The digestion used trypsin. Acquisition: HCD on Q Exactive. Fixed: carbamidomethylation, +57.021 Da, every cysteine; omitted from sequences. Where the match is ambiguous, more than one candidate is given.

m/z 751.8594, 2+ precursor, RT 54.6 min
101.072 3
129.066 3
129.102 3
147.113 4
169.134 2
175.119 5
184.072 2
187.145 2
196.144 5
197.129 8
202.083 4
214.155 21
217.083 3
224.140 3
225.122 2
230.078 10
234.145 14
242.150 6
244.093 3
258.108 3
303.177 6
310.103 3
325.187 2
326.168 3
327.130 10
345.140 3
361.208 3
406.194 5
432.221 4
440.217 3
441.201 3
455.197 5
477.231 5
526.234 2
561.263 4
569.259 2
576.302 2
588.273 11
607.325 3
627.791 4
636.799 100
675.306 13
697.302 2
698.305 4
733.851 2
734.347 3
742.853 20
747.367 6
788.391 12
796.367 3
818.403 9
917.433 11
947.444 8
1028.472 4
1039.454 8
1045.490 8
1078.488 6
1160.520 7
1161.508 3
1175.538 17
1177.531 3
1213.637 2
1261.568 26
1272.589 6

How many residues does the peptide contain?
It contains 12 residues.

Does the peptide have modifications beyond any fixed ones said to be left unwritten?
None.

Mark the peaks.
a1 (101.07) | y1 (175.12) | a2 (214.16) | b2-18 (224.14) | b2-17 (225.12) | b2 (242.15) | y2 (303.18) | b3-18 (325.19) | b3-17 (326.17) | int(TDQ-18) (327.13) | int(TDQ) (345.14) | y3 (432.22) | b4-18 (440.22) | b4-17 (441.20) | y4 (561.26) | b5-17 (569.26) | y5 (675.31) | b6-17 (698.31) | prec-18^2 (742.85) | y6 (788.39) | y7 (917.43) | y8-17 (1028.47) | y8 (1045.49) | y9 (1160.52) | y10 (1261.57)

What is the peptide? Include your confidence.
QITDQELNEEQR
Assignment confidence: firm

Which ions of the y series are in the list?
y1, y2, y3, y4, y5, y6, y7, y8, y9 and y10.

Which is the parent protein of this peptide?
Histone H2A deubiquitinase MYSM1 (MYSM1, Q5F3F2, Gallus gallus), residues 337 to 348.

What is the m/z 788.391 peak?
The annotation at m/z 788.391 is y6, which stands for the last 6 residues (LNEEQR), charge 1+.

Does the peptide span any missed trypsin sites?
There are none.